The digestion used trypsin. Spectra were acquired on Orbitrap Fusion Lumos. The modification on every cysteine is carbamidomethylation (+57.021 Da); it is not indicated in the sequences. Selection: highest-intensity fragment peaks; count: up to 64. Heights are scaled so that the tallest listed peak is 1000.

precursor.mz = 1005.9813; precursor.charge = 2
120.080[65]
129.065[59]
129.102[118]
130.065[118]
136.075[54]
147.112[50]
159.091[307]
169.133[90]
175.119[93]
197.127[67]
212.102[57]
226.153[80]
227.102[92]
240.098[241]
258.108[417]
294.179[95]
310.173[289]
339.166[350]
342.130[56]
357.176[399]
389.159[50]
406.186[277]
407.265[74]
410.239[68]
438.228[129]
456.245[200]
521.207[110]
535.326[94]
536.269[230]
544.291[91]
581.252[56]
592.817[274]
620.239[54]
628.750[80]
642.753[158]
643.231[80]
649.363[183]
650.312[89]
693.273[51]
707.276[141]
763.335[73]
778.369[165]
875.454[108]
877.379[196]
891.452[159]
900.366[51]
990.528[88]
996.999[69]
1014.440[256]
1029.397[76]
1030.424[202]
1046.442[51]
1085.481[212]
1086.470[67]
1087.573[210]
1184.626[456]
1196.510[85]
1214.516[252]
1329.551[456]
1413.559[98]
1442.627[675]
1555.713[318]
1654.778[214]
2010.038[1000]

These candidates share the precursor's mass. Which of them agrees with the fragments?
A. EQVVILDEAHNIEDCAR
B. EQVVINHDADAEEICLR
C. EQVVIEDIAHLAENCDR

Option A.

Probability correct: 99%
Fragment matches:
* 1442.627 = y12
* 1329.551 = y11
* 258.108 = b2
* 357.176 = b3
* 339.166 = b3-H2O
* 1555.713 = y13
* 406.186 = y3
* 1014.440 = y8
* 1214.516 = y10
* 240.098 = b2-H2O
* 1654.778 = y14
* 1085.481 = y9
* 456.245 = b4
* 877.379 = y7
* 778.369 = y13 2+
* 438.228 = b4-H2O
* 521.207 = y4
* 175.119 = y1
* 1196.510 = y10-H2O
* 763.335 = y6
* 389.159 = y3-NH3